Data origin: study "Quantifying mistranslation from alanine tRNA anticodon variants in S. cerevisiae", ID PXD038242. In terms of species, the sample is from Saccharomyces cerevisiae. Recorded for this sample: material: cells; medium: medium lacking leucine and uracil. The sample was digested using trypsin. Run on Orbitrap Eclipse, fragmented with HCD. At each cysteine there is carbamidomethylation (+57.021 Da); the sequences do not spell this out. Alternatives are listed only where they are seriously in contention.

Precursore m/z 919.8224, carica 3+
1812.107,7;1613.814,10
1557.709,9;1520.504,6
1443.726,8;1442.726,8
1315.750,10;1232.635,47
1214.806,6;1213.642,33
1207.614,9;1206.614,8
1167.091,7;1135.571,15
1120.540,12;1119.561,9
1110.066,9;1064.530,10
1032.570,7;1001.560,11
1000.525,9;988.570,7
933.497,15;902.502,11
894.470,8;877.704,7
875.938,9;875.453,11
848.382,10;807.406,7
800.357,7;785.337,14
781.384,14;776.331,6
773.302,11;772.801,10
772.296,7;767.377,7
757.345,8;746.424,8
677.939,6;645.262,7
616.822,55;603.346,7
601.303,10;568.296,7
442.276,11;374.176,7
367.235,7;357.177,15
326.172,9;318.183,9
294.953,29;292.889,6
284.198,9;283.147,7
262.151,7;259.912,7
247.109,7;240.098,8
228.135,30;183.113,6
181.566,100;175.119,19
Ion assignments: 175.119 -> y1; 228.135 -> b2; 262.151 -> y2; 326.172 -> internal PLD; 357.177 -> internal DLQ; 603.346 -> y5; 875.453 -> y14^2+; 902.502 -> y7; 1001.560 -> y8; 1110.066 -> y18^2+; 1206.614 -> y20-NH3^2+; 1213.642 -> y10; 1315.750 -> b11; 1442.726 -> y12; 1443.726 -> y12 isotope
Call: LNTPLDLQLHK(ac)NDPDVEK(ac)EVISR (prob. 40%)
Neutral mass: 2756.445 Da